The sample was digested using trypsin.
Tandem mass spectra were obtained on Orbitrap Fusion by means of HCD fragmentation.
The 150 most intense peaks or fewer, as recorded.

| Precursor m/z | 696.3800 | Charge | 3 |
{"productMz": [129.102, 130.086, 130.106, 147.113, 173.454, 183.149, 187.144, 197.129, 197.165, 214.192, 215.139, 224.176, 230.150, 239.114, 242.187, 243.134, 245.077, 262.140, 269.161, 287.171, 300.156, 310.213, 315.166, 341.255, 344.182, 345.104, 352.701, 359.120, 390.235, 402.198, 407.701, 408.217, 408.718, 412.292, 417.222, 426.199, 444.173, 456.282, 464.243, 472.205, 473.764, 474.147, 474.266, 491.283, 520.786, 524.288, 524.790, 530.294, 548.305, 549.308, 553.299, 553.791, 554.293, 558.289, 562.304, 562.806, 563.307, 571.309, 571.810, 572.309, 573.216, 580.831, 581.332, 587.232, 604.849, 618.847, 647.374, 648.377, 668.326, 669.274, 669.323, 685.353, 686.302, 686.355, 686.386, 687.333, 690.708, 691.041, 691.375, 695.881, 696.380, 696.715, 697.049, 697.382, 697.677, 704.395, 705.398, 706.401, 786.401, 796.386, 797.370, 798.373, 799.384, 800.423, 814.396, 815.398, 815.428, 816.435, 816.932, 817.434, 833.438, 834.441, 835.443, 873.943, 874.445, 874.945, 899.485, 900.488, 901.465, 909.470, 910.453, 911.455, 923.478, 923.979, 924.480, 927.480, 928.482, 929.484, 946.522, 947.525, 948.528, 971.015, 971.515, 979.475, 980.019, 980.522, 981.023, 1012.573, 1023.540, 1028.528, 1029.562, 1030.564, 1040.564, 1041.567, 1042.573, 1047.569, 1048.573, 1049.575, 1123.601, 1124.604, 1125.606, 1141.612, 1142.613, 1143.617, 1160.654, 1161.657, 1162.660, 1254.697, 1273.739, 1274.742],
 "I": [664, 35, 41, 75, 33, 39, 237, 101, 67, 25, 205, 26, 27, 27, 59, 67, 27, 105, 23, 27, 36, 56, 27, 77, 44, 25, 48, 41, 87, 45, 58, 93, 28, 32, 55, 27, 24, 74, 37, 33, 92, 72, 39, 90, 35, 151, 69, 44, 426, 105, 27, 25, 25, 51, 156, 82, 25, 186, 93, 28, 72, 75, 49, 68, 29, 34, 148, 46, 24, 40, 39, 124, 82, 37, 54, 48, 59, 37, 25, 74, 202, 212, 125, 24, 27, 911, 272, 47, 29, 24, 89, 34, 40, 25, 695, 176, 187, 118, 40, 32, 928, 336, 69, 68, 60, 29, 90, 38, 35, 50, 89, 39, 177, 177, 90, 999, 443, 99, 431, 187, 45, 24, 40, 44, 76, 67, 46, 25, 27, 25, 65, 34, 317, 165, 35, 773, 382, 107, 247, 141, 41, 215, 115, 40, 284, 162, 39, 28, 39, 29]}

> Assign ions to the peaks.
147.113: y1, 262.140: y2, 390.235: y3, 491.283: y4, 548.305: y5, 647.374: y6, 704.395: y7, 352.701: y7^2, 833.438: y8, 417.222: y8^2, 946.522: y9, 473.764: y9^2, 1047.569: y10, 524.288: y10^2, 1160.654: y11, 580.831: y11^2, 1273.739: y12, 873.943: y16^2, 923.478: y17^2, 980.019: y18^2, 242.187: b2, 341.255: b3, 456.282: b4, 685.353: b6, 814.396: b7, 407.701: b7^2, 927.480: b8, 464.243: b8^2, 1040.564: b9, 520.786: b9^2, 1141.612: b10, 571.309: b10^2, 1254.697: b11, 971.015: b18^2, 129.102: y1-18, 130.086: y1-17, 530.294: y5-18, 686.386: y7-18, 815.428: y8-18, 408.217: y8-18^2, 1029.562: y10-18, 224.176: b2-18, 553.299: b5-17, 668.326: b6-17, 796.386: b7-18, 797.370: b7-17, 909.470: b8-18, 910.453: b8-17, 1023.540: b9-17, 1123.601: b10-18, 562.304: b10-18^2, 618.847: b11-18^2, 214.192: a2, 786.401: a7, 899.485: a8, 1012.573: a9, 690.708: precursor-17^3, 696.380: precursor^3, 187.144: internal IT-28, 197.129: internal IT-18, 215.139: internal IT, 230.150: internal TK, 243.134: internal EI, 245.077: internal DE, 269.161: internal GTK-18, 287.171: internal GTK, 300.156: internal IEG, 315.166: internal GVGT, 344.182: internal TIE, 345.104: internal DND, 359.120: internal NDE, 402.198: internal GTKD, 444.173: internal VDND, 472.205: internal NDEI, 474.147: internal DNDE, 130.106: y1-18 iso1, 408.718: y8-18^2 iso1, 474.266: y9^2 iso1, 524.790: y10^2 iso1, 549.308: y5 iso1, 562.806: b10-18^2 iso1, 563.307: b10-18^2 iso2, 571.810: b10^2 iso1, 572.309: b10^2 iso2, 581.332: y11^2 iso1, 648.377: y6 iso1, 686.355: b6 iso1, 691.041: precursor-17^3 iso1, 691.375: precursor-17^3 iso2, 696.715: precursor^3 iso1, 697.049: precursor^3 iso2, 697.382: precursor^3 iso3, 705.398: y7 iso1, 706.401: y7 iso2, 798.373: b7-17 iso1, 815.398: b7 iso1, 816.435: y8-18 iso1, 817.434: y8-18 iso2, 834.441: y8 iso1, 835.443: y8 iso2, 874.445: y16^2 iso1, 874.945: y16^2 iso2, 900.488: a8 iso1, 911.455: b8-17 iso1, 923.979: y17^2 iso1, 924.480: y17^2 iso2, 928.482: b8 iso1, 929.484: b8 iso2, 947.525: y9 iso1, 948.528: y9 iso2, 971.515: b18^2 iso1, 980.522: y18^2 iso1, 981.023: y18^2 iso2, 1030.564: y10-18 iso1, 1041.567: b9 iso1, 1042.573: b9 iso2, 1048.573: y10 iso1, 1049.575: y10 iso2, 1124.604: b10-18 iso1, 1125.606: b10-18 iso2, 1142.613: b10 iso1, 1143.617: b10 iso2, 1161.657: y11 iso1, 1162.660: y11 iso2, 1274.742: y12 iso1

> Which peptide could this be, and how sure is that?
1) KIVDNDEIITIEGVGTKDK [0.99]

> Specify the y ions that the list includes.
y1, y2, y3, y4, y5, y6, y7, y8, y9, y10, y11, y12, y16, y17 and y18.

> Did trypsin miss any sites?
2 in total, after K1 and K17.